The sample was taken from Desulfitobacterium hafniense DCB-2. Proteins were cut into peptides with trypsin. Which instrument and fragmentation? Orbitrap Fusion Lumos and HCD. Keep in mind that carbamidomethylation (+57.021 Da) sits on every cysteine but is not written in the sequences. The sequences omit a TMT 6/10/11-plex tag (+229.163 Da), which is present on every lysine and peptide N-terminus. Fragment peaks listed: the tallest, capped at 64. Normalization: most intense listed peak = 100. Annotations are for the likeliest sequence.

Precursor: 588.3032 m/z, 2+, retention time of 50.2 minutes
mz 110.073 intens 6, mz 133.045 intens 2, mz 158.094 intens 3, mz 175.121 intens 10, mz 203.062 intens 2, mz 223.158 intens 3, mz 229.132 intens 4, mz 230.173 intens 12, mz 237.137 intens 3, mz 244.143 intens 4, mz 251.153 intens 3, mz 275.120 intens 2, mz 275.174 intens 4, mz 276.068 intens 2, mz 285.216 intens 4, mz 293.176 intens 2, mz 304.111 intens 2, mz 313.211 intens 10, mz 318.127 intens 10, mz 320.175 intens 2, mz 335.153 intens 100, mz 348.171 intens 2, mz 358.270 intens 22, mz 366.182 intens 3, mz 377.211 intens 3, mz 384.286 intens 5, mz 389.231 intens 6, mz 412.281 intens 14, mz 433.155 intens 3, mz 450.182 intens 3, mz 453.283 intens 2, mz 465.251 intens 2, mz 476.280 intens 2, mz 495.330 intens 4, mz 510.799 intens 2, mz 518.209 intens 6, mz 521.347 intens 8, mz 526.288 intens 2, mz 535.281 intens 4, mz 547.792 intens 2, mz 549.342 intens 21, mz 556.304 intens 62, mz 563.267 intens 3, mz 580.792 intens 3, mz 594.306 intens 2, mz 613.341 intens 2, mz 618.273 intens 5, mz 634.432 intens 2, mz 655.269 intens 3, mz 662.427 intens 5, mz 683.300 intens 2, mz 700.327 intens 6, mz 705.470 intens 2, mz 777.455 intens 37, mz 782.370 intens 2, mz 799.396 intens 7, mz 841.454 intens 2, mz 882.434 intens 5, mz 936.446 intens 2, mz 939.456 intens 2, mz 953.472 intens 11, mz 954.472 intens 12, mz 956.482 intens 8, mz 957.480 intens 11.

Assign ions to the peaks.
175.121 y1 +R; 335.153 y2 +C; 450.182 y3 +D; 563.267 y4 +I; 700.327 y5 +H; 799.396 y6 +V; 377.211 b1 +M[+15.9949]; 476.280 b2 +V; 613.341 b3 +H; 841.454 b5 +ID; 158.094 y1-NH3; 318.127 y2-NH3; 433.155 y3-NH3; 683.300 y5-NH3; 782.370 y6-NH3; 412.281 b2-CH4SO; 549.342 b3-CH4SO; 662.427 b4-CH4SO; 777.455 b5-CH4SO; 556.304 prec-CH4SO++; 366.182 internal HID; 465.251 internal VHID; 110.073 H immonium; 133.045 C(cam) immonium; 230.173 cleaved tag

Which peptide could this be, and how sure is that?
M[+15.9949]VHIDCR [near certain, 99%]

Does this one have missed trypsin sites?
There are none.

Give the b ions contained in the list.
b1, b2, b3 and b5.